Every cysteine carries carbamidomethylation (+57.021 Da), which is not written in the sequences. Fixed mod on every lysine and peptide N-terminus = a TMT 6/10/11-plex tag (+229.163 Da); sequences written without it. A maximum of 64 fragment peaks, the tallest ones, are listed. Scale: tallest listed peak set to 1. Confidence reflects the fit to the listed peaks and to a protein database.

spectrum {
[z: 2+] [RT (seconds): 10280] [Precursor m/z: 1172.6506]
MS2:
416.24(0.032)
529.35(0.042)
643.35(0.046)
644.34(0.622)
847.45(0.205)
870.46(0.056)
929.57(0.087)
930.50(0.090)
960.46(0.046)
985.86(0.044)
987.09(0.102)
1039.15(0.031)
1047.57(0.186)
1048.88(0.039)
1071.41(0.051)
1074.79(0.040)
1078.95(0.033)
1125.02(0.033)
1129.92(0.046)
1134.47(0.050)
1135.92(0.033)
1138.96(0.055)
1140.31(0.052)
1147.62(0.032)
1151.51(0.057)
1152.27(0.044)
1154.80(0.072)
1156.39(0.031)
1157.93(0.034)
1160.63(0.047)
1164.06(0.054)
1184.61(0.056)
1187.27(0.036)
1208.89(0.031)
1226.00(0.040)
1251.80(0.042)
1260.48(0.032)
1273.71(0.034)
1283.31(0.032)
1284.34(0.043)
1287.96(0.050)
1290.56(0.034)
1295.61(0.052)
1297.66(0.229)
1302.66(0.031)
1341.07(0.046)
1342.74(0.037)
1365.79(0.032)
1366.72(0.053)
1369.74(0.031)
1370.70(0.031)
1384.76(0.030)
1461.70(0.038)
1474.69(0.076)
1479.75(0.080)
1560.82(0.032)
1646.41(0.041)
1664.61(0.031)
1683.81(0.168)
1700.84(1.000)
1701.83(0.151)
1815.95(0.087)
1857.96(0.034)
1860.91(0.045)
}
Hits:
#1 VSIDPESNIISIWNNGK	99%
Modifications: only the fixed ones
Monoisotopic mass: 2343.2840 Da
Error: +1.1 ppm
Bond coverage: 8 of 16
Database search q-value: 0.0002
Organism: Homo sapiens
Precursor neutral mass: 2343.287 Da
Order not fixed by the main ion series: V1-I3, P5-E6, S7-N8, W13-K17
Explained peaks: 847.45 (y5); 960.46 (y6 +I); 1047.57 (y7 +S); 1160.63 (y8 +I); 1273.71 (y9 +I); 1474.69 (y11 +SN); 1700.84 (y13 +PE); 1815.95 (y14 +D); 529.35 (b3 +VSI); 644.34 (b4 +D); 870.46 (b6 +PE); 1071.41 (b8 +SN); 1184.61 (b9 +I); 1297.66 (b10 +I); 1384.76 (b11 +S); 643.35 (y4-H2O); 1369.74 (y10-H2O); 1370.70 (y10-NH3); 1366.72 (b11-H2O); 1479.75 (b12-H2O); 929.57 (a7); 1683.81 (b13 or y13-NH3); 1701.83 (y13 isotope)

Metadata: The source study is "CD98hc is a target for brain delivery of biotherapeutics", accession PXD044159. The sample derives from Homo sapiens. The proteins had been digested by trypsin. Fragment spectra were generated by CID and measured on Orbitrap Fusion. MS2 resolution: low (0.5 m/z tolerance).